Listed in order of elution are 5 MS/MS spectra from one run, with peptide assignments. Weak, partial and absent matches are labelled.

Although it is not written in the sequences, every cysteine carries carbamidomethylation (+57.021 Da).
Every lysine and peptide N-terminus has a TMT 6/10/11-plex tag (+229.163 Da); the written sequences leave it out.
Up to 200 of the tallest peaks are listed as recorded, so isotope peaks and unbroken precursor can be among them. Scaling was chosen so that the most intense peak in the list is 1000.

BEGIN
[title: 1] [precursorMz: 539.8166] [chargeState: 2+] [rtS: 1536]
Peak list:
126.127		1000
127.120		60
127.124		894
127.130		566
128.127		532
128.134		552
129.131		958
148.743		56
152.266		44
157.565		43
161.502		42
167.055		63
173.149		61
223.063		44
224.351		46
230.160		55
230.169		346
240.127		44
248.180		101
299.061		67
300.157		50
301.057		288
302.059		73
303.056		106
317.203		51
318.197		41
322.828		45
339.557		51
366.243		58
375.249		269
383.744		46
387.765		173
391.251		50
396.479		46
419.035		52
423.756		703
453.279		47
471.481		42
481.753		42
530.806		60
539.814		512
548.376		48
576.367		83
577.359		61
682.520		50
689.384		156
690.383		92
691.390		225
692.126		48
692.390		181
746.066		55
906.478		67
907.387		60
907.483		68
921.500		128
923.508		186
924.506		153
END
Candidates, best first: unidentified

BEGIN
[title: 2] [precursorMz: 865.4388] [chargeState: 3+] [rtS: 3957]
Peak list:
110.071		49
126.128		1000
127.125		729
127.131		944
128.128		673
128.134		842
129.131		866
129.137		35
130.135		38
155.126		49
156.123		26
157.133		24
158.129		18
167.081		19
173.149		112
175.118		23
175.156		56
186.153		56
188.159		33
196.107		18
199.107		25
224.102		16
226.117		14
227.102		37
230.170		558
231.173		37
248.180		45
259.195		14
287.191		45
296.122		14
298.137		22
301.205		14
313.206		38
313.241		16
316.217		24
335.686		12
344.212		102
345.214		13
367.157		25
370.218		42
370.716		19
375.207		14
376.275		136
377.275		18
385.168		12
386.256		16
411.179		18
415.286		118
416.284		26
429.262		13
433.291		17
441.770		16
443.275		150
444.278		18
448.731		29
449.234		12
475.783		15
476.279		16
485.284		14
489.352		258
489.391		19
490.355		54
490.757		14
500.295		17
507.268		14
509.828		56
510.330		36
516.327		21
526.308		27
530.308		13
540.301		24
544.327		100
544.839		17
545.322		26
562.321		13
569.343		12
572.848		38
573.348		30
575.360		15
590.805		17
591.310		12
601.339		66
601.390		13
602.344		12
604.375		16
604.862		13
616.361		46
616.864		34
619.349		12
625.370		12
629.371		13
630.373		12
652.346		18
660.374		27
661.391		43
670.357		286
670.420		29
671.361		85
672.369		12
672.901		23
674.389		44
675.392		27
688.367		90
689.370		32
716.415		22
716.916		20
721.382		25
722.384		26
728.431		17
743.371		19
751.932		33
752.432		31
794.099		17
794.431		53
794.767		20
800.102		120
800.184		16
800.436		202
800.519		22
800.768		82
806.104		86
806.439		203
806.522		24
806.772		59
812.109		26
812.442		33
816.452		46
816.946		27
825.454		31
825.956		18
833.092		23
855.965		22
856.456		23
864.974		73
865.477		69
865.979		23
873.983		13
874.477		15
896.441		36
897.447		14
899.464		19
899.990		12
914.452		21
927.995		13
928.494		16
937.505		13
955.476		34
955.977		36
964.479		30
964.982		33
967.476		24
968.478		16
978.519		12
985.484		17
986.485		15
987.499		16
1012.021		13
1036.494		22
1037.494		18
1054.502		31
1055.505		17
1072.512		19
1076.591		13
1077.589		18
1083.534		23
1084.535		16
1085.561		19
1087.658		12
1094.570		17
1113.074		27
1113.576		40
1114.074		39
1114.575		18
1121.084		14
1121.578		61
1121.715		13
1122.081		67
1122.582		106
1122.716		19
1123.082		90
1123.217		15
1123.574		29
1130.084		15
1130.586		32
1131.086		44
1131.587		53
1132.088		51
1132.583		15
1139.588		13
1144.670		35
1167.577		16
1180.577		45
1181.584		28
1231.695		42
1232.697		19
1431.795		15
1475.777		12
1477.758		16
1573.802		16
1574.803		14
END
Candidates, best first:
1. GGVTGS(+79.97)PEASISGS(+79.97)KGDLK [50%]
2. GGVTGS(+79.97)PEASIS(+79.97)GSKGDLK [20%]
3. GGVTGSPEAS(+79.97)ISGS(+79.97)KGDLK [5%]
Same sequence; the site is what is uncertain.
Fragment matches, assuming the first: y_1 at 376.275 | y_2 at 489.352 | y_3 at 604.375 | y_4 at 661.391 | y_5++ at 509.828 | b_1 at 287.191 | b_2 at 344.212 | b_3 at 443.275 | b_4 at 544.327 | b_5 at 601.339 | b_15++ at 967.476 | y_6-H3PO4 at 1087.658 | y_7-H3PO4++ at 572.848 | y_8-H3PO4++ at 616.361 | y_9-H3PO4++ at 672.901 | y_10-H3PO4++ at 716.415 | y_11-H3PO4++ at 751.932 | y_12-H3PO4++ at 816.452 | y_12-H2O++ at 856.456 | b_4-H2O at 526.308 | b_6-H3PO4 at 670.357 | b_8-H3PO4 at 896.441 | a_1 at 259.195 | a_2 at 316.217 | a_3 at 415.286 | a_4 at 516.327 | a_5 at 573.348 | internal PEA at 298.137 | internal PEAS at 385.168 | internal KGD at 530.308 | whole tag at 230.170 | reporter ion at 126.128 | reporter ion at 127.125 | reporter ion at 127.131 | reporter ion at 128.128 | reporter ion at 128.134 | reporter ion at 129.131 | reporter ion at 129.137 | reporter ion at 130.135 | whole tag isotope at 231.173 | b_2 isotope at 345.214 | y_1 isotope at 377.275 | b_3 isotope at 444.278 | y_2 isotope at 490.355 | y_5++ isotope at 510.330 | b_5 isotope at 602.344 | y_8-H3PO4++ isotope at 616.864 | b_6-H3PO4 isotope at 671.361 | b_6-H3PO4 2nd isotope at 672.369 | y_10-H3PO4++ isotope at 716.916 | y_11-H3PO4++ isotope at 752.432 | y_12-H3PO4++ isotope at 816.946 | b_8-H3PO4 isotope at 897.447

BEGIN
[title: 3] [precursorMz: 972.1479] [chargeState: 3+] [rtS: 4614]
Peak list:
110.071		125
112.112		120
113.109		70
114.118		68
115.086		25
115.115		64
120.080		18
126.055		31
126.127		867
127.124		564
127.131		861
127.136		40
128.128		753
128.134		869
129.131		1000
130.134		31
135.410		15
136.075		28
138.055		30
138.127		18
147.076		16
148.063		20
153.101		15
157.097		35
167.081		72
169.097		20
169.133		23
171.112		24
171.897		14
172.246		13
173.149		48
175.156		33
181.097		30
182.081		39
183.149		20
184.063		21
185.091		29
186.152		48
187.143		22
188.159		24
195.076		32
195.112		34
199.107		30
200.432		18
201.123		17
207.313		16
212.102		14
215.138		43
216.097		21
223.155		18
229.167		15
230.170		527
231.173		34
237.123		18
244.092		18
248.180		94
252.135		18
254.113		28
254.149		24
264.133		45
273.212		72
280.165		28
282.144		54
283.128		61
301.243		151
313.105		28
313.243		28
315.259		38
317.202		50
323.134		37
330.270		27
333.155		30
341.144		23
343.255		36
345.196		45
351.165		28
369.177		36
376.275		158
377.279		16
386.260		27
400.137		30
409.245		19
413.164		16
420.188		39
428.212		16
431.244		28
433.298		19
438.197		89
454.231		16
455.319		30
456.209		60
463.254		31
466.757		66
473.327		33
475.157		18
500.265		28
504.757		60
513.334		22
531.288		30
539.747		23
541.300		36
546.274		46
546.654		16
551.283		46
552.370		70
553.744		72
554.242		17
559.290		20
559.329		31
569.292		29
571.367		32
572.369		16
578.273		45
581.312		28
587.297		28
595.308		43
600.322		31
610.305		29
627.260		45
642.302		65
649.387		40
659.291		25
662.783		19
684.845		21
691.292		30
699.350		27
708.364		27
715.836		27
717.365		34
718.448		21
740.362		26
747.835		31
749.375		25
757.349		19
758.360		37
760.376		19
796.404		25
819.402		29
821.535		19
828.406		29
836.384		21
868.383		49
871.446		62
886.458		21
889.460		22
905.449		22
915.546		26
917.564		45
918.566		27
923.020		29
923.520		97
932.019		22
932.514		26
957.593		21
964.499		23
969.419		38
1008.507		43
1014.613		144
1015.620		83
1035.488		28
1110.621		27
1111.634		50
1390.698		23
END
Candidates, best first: not identified

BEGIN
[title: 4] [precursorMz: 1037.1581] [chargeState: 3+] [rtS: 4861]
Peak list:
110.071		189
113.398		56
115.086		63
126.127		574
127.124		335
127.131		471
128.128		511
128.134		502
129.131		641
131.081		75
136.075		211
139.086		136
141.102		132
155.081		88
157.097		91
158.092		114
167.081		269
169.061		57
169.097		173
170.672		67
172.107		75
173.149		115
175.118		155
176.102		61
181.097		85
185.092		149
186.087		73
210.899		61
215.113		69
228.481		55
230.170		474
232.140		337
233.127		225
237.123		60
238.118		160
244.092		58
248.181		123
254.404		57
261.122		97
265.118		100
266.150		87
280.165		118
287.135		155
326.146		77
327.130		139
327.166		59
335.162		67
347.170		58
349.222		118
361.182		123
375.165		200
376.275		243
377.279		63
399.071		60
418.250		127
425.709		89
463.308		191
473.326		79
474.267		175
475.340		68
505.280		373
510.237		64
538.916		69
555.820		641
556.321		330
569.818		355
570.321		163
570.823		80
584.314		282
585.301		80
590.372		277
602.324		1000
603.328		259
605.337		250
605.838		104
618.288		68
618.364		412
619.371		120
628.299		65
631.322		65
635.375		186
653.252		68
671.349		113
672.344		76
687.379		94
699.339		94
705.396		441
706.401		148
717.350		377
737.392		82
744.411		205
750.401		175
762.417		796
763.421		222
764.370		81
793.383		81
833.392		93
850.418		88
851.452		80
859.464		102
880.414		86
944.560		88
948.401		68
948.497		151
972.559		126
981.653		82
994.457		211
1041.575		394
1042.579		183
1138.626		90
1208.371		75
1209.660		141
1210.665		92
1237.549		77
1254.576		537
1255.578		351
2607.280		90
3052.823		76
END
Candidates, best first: unassigned

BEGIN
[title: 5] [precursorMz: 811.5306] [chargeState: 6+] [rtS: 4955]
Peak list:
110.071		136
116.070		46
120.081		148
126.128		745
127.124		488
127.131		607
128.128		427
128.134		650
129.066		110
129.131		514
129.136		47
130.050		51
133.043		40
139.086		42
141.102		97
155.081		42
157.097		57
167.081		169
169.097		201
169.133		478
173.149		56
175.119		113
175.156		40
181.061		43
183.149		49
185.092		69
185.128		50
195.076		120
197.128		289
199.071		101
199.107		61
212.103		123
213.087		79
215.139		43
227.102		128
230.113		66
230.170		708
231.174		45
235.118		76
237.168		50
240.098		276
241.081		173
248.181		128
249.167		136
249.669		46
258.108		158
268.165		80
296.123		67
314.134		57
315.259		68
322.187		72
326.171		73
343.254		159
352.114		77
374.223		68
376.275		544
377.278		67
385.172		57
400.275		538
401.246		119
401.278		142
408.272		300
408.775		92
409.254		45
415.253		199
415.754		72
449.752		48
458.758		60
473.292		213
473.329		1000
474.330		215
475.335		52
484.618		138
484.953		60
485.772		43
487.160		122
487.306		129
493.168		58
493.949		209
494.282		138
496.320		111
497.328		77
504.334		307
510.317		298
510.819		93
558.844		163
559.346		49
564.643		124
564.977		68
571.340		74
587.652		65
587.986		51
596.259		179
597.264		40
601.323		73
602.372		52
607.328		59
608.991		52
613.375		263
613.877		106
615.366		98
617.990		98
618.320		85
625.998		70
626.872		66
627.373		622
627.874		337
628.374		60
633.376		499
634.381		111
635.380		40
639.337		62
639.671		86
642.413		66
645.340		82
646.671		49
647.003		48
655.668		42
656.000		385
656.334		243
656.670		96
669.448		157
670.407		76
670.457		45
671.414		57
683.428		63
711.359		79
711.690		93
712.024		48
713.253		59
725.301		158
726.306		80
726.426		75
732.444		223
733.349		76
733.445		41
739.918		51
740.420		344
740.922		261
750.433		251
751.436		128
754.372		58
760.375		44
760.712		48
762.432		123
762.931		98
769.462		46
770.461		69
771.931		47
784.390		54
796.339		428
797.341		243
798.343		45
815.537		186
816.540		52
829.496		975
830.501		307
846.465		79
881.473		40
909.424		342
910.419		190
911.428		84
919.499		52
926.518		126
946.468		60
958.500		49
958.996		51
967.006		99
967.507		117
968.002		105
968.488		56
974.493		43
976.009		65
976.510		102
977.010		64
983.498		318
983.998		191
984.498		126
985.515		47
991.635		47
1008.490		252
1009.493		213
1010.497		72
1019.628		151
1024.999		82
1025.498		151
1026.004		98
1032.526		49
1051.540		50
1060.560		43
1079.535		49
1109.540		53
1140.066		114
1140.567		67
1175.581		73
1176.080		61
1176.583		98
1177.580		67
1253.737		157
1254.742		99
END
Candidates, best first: not identified

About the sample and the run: Taxonomy: Homo sapiens. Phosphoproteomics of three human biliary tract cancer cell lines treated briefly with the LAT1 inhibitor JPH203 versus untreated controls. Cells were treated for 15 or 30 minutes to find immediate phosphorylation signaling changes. Proteins were digested with trypsin. These spectra were measured on Q Exactive.